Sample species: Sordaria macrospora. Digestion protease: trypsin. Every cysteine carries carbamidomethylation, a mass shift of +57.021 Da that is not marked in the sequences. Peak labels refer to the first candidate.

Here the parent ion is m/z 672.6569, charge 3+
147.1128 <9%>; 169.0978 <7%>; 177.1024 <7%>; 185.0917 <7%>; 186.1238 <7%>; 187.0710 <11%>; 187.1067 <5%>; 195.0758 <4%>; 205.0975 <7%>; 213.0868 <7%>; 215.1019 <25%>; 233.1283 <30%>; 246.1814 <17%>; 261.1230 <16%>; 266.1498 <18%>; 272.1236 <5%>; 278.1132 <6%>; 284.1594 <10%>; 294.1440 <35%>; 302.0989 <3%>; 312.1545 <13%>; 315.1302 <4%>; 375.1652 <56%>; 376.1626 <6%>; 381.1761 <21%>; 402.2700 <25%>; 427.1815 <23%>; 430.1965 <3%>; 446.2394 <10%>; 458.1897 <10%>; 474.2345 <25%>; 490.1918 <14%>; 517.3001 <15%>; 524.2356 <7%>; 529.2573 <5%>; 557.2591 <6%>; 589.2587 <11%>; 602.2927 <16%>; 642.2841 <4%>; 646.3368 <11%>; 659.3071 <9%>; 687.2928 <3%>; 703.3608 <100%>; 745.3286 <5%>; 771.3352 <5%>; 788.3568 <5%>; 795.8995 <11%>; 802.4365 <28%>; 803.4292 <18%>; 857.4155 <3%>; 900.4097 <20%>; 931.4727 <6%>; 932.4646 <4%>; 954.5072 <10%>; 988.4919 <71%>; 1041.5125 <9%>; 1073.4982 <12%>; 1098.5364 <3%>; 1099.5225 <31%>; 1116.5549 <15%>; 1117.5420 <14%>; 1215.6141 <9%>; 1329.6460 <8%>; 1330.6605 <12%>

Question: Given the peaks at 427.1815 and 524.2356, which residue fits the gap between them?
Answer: Between the peaks lies a gap of 97.0541, matching proline (P), for which the residue mass is 97.0528.

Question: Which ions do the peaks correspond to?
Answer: y(1) (147.1128) | y(2) (246.1814) | y(4) (402.2700) | y(5) (517.3001) | y(6) (646.3368) | y(7) (703.3608) | y(8) (802.4365) | y(9) (931.4727) | y(10) (988.4919) | y(11) (1116.5549) | y(12) (1215.6141) | b(2) (213.0868) | b(3) (312.1545) | b(4) (427.1815) | b(5) (524.2356) | b(6) (687.2928) | b(8) (900.4097) | y(11)-H2O (1098.5364) | y(11)-NH3 (1099.5225) | b(2)-H2O (195.0758) | b(3)-H2O (294.1440) | a(2) (185.0917) | a(3) (284.1594) | a(6) (659.3071) | internal GE (187.0710) | internal VD-CO (187.1067) | internal VD (215.1019) | internal PY-CO (233.1283) | internal PY (261.1230) | internal DGV (272.1236) | internal YN (278.1132) | internal GED (302.0989) | internal QGE (315.1302) | internal PYN (375.1652) | internal PYNV (474.2345) | internal DPYN (490.1918) | internal PYNVQ (602.2927)

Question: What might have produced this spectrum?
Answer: [-17.0265]-QTVDPYNVQGEVGEDGVVK (very high)

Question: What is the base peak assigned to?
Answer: The peak at m/z 703.3608 comes from y(7), that is, the last 7 residues (GEDGVVK), charge 1+.

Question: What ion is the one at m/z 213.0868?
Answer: That peak, m/z 213.0868, is b(2): the first 2 residues (QT), charge 1+.

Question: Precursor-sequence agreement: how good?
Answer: Theoretical m/z 672.6567; mass error +0.3 ppm.